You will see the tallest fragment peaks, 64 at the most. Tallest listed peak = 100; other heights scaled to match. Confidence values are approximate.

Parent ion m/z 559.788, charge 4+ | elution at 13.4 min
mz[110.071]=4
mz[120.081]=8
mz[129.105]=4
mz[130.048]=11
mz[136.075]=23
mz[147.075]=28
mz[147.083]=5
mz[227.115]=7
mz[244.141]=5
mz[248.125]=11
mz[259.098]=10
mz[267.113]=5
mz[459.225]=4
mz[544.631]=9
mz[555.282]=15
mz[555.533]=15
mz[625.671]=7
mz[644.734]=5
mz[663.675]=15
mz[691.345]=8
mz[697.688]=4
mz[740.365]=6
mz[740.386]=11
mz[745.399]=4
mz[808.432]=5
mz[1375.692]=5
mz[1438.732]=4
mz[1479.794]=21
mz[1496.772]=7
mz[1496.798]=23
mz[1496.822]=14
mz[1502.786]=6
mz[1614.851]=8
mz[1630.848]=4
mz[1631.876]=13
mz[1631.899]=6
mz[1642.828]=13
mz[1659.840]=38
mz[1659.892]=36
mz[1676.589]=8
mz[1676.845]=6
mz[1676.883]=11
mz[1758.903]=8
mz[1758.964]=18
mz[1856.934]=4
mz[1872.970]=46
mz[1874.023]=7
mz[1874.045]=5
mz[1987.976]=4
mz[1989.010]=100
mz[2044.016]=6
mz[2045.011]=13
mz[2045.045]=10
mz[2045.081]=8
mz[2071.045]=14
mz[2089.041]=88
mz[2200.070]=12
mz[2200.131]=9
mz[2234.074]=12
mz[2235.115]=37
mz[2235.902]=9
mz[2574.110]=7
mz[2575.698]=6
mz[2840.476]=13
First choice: SRPGRGEPRFISVGYVDDTQ
Confidence: 90%
Mods: none; Matched intensity: 45%; Bond coverage: 8 of 19; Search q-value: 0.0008
Ion assignments: {"Imm-F": 120.081, "y_1-NH3": 130.048, "Imm-Y": 136.075, "y_1": 147.075, "b_2-NH3": 227.115, "b_2": 244.141, "y_2": 248.125, "precursor-H2O^4": 555.282, "precursor-NH3^4": 555.533, "b_18^3": 663.675, "y_12-H2O^2": 691.345, "y_13-NH3^2": 740.365, "b_7": 740.386, "b_14-NH3": 1479.794, "y_13": 1496.772, "b_14": 1496.798, "a_15": 1631.899, "b_15-NH3": 1642.828, "b_15": 1659.892, "b_16": 1758.964, "b_17-NH3": 1856.934, "b_17": 1874.023, "b_18": 1989.010}

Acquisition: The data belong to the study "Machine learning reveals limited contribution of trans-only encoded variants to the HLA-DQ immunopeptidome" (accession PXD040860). Material from Homo sapiens was analysed. Conditions of this sample: run type: fraction series; strain: IHW09061; material: HLA-homozygous B lymphoblastoid cells; medium: RPMI with 15% fetal bovine serum and sodium pyruvate; extract: HLA-DQ-bound peptides (SPVL3 antibody affinity eluate); fraction: RP-HPLC fraction 21. No enzymatic digestion preceded the measurement of these peptides. Note that the instrument was TripleTOF 5600.